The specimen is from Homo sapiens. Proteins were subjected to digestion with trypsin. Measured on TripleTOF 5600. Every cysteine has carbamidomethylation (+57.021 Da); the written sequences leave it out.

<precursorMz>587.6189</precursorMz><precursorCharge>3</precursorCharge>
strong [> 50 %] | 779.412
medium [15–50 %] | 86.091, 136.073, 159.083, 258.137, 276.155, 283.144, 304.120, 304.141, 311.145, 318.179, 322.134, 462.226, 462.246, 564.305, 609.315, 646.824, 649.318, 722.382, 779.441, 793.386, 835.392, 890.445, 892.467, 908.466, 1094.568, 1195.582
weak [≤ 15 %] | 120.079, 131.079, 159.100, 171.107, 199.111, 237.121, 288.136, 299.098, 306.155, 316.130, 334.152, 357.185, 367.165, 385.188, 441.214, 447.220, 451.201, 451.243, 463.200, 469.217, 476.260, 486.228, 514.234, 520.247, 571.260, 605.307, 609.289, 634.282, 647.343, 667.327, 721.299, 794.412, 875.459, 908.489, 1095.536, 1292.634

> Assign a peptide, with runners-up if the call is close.
GTYFPTWEGLFWEK 0.99

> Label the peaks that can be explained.
120.079 (imm(F)), 131.079 (a2), 136.073 (imm(Y)), 276.155 (y2), 322.134 (b3), 385.188 (int. PTW), 441.214 (a4), 451.201 (b4-H2O), 462.226 (y3), 463.200 (int. FWE), 469.217 (b4), 514.234 (int. PTWE), 646.824 (y10++), 722.382 (y5), 779.412 (y6), 793.386 (y12-NH3++), 835.392 (b7-H2O), 890.445 (y7-H2O), 908.466 (y7), 1195.582 (y9), 1292.634 (y10)

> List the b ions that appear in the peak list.
b3 and b4.

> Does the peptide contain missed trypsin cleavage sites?
No, none.

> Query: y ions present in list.
y2, y3, y5, y6, y7, y9 and y10.

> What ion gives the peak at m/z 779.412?
For m/z 779.412, the assignment is y6: the last 6 residues (GLFWEK), charge 1+.